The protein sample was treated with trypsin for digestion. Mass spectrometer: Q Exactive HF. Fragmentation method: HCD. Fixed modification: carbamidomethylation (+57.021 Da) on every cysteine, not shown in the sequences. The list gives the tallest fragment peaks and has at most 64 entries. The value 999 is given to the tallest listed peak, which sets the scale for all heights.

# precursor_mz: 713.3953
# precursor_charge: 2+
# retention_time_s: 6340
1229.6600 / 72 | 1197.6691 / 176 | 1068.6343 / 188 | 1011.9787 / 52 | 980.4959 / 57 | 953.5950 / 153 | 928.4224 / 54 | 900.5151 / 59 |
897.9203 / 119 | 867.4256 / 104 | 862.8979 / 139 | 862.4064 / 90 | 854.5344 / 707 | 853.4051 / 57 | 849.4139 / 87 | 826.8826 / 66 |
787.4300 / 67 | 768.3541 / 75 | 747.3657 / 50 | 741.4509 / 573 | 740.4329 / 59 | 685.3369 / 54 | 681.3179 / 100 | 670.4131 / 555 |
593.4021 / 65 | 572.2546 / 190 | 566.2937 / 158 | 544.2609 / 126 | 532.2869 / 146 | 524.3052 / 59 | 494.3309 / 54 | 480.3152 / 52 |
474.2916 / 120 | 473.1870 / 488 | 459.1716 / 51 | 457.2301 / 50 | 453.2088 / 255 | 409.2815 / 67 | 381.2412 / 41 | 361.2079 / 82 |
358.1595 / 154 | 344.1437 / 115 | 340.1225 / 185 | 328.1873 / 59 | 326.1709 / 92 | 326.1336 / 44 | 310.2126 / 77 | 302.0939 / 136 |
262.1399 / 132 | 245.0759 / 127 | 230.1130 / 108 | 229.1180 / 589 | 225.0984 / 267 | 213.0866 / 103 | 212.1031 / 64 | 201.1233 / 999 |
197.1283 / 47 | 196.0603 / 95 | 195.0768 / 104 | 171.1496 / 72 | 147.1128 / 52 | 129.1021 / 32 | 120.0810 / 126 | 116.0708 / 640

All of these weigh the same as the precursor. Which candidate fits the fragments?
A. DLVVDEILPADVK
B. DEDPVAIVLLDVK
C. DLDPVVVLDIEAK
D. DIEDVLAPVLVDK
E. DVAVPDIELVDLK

DIEDVLAPVLVDK, choice D.

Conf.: confident, 99%
Fragment annotation:
m/z 129.1021: y1-18
m/z 147.1128: y1
m/z 197.1283: internal PV
m/z 201.1233: a2
m/z 229.1180: b2
m/z 245.0759: internal ED
m/z 262.1399: y2
m/z 310.2126: internal PVL
m/z 326.1336: internal EDV-18
m/z 328.1873: internal DVL
m/z 344.1437: internal EDV
m/z 358.1595: b3
m/z 361.2079: y3
m/z 409.2815: internal PVLV
m/z 457.2301: internal IEDV
m/z 473.1870: b4
m/z 474.2916: y4
m/z 524.3052: internal PVLVD
m/z 544.2609: a5
m/z 572.2546: b5
m/z 670.4131: y6
m/z 685.3369: b6
m/z 741.4509: y7
m/z 854.5344: y8
m/z 953.5950: y9
m/z 1068.6343: y10
m/z 1197.6691: y11
Further peaks fit a co-eluting peptide: SHDLIDSVIDSVHSM[Oxidation]AALNP/3 at m/z 713.01, with y1 116.0708, b2 225.0984, y2 230.1130, b3 340.1225, b4 453.2088, b5 566.2937, b6 681.3179, b7 768.3541, b8 867.4256